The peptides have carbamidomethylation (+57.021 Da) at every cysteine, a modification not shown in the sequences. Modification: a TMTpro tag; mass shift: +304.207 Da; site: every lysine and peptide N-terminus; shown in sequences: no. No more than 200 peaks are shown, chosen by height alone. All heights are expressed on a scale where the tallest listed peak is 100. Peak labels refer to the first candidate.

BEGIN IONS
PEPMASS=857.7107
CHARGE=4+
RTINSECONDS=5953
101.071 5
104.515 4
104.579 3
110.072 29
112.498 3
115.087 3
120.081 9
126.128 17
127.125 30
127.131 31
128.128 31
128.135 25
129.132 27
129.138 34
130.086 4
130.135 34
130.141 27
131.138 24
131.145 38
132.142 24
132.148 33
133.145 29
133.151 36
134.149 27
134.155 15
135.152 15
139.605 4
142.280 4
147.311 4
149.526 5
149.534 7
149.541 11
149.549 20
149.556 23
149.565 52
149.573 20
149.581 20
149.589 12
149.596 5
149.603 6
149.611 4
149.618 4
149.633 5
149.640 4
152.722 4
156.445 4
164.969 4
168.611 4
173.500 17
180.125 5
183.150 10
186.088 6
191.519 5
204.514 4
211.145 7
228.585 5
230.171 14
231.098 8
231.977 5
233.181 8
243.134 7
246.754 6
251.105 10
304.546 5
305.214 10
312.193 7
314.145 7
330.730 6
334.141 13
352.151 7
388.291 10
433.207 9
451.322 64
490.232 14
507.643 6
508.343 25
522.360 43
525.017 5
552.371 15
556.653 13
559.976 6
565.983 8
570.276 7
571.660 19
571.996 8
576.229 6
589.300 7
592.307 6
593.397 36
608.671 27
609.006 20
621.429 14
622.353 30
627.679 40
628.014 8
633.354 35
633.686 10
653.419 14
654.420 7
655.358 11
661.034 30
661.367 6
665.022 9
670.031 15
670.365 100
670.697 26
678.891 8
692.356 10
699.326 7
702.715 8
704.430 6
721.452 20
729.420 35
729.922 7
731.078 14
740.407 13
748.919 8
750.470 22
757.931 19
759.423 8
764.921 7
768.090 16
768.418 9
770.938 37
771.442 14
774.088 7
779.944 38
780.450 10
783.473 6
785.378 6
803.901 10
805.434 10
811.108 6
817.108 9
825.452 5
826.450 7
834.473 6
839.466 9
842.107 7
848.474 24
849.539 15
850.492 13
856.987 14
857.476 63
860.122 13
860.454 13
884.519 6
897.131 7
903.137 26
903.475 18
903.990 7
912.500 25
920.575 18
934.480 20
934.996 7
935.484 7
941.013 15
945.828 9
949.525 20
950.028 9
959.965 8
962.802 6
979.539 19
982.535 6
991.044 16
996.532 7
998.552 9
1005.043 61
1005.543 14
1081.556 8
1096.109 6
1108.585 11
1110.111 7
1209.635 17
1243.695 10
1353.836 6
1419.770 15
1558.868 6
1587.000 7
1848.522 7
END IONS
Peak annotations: 101.071 = immonium Q | 110.072 = immonium H | 126.128 = reporter | 127.125 = reporter | 127.131 = reporter | 128.128 = reporter | 128.135 = reporter | 129.132 = reporter | 129.138 = reporter | 130.135 = reporter | 130.141 = reporter | 131.138 = reporter | 131.145 = reporter | 132.142 = reporter | 132.148 = reporter | 133.145 = reporter | 133.151 = reporter | 134.149 = reporter | 134.155 = reporter | 135.152 = reporter | 183.150 = internal-PI-28 | 186.088 = internal-QG | 211.145 = internal-PI | 231.098 = internal-TE | 243.134 = internal-EL | 305.214 = whole tag | 312.193 = internal-PIT | 314.145 = internal-QGQ | 451.322 = y1 | 522.360 = y2 | 565.983 = b12^3 | 570.276 = internal-PITEE | 593.397 = y3 | 608.671 = b13^3 | 609.006 = b13^3 M+1 | 622.353 = b8^2 | 627.679 = b14^3 | 628.014 = b14^3 M+1 | 670.365 = b15^3 | 670.697 = b15^3 M+1 | 678.891 = b9^2 | 699.326 = internal-PITEEE | 702.715 = b16^3 | 704.430 = y4-17 | 721.452 = y4 | 729.420 = b10^2 | 729.922 = b10^2 M+1 | 740.407 = b17^3 | 770.938 = b11-18^2 | 771.442 = b11-18^2 M+1 | 774.088 = b18^3 | 779.944 = b11^2 | 780.450 = b11^2 M+1 | 817.108 = b19^3 | 839.466 = b12-18^2 | 848.474 = b12^2 | 850.492 = y5 | 860.122 = b20^3 | 860.454 = b20^3 M+1 | 903.137 = b21^3 | 903.475 = b21^3 M+1 | 903.990 = b13-17^2 | 912.500 = b13^2 | 941.013 = b14^2 | 945.828 = b22^3 | 979.539 = y6 | 996.532 = b15-17^2 | 1005.043 = b15^2 | 1005.543 = b15^2 M+1 | 1108.585 = y7 | 1110.111 = b17^2 | 1209.635 = y8 | 1243.695 = b8 | 1419.770 = y10 | 1558.868 = b11
Call: VTRPQELDLTTHQGQPITEEEQAAK
Reliability: confident, 99%
PTMs: only the fixed ones; Elemental formula: C135[13C]14H245N37[15N]4O50; Precursor error: -3.0 ppm; Bond coverage: 17 of 24; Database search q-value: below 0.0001; Precursor neutral mass: 3426.814 Da; Order not fixed by the main ion series: V1-D8

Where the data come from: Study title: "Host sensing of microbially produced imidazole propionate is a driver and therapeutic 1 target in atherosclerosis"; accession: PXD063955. organism=Mus musculus. Enzymatic digestion was performed using trypsin. Instrument used: Orbitrap Fusion. Fragmentation used: HCD.